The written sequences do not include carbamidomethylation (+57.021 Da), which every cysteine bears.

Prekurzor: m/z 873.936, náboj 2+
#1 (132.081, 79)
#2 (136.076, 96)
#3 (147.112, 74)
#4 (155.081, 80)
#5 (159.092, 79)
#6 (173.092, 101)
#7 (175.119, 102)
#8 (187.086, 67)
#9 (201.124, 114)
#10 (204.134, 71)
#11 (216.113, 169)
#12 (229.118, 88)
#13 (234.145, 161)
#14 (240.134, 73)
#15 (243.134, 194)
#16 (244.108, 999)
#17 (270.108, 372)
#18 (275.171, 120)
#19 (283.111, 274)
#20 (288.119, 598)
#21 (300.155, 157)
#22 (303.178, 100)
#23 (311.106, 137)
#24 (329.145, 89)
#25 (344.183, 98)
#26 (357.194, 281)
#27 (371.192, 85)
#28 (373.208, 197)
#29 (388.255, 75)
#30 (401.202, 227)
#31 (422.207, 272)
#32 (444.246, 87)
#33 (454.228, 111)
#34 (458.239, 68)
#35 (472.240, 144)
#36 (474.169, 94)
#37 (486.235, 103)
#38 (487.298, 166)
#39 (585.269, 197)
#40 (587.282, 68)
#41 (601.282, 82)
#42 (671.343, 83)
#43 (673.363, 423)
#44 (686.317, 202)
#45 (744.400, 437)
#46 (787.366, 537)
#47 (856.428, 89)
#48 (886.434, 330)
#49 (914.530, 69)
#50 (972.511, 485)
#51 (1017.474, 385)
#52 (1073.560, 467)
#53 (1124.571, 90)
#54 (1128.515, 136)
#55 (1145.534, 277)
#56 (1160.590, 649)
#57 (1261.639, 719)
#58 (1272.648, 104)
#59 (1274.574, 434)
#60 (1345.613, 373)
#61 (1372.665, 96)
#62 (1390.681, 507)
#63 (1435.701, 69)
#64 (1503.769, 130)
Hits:
#1 GWLETSTVEAGELAQR [0.99]
Modified residues: none | Chemical formula: C75H119N21O27 | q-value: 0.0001 | From protein: 1-(5-phosphoribosyl)-5-[(5-phosphoribosylamino)methylideneamino] imidazole-4-carboxamide isomerase (hisA, P74561) | Residues: 139-154 | Species: Synechocystis sp. | Measured neutral mass: 1745.857 Da | Order not fixed by the main ion series: G1-W2, V8-E9, G11-E12, L13-A14
Fragment assignments: 159.09 = imm(W), 175.12 = y1, 201.12 = internal-TV, 216.11 = a2, 229.12 = internal-VE, 243.13 = internal-LE, 244.11 = b2, 300.16 = internal-VEA, 303.18 = y2, 344.18 = internal-LET, 357.19 = b3, 371.19 = internal-AGEL, 401.20 = internal-TVEA, 458.24 = a4, 486.24 = b4, 487.30 = y4, 587.28 = b5, 673.36 = y6, 744.40 = y7, 856.43 = b8-H2O, 972.51 = y9, 1073.56 = y10, 1160.59 = y11, 1261.64 = y12, 1372.67 = y13-H2O, 1390.68 = y13, 1503.77 = y14
Likely interfering peptide: M[+15.9949]YYDQDANLDLLAGK, charge 2, m/z 873.41; its peaks: 147.11 = y1, 204.13 = y2, 275.17 = y3, 311.11 = b2, 388.26 = y4, 474.17 = b3, 914.53 = y9, 1272.65 = y12, 1435.70 = y13

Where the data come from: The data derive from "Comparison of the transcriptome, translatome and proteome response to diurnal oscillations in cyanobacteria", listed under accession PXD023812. The sample was sourced from Synechocystis sp. PCC 6803 substr. GT-I. The sample: strain: PCC 6803 substrain GT-I; material: cells; medium: BG-11; setting: turbidostat photobioreactor, artificial day-night light regime, 7% CO2. Proteolysis: trypsin. MS instrument: Q Exactive HF | fragmentation: HCD.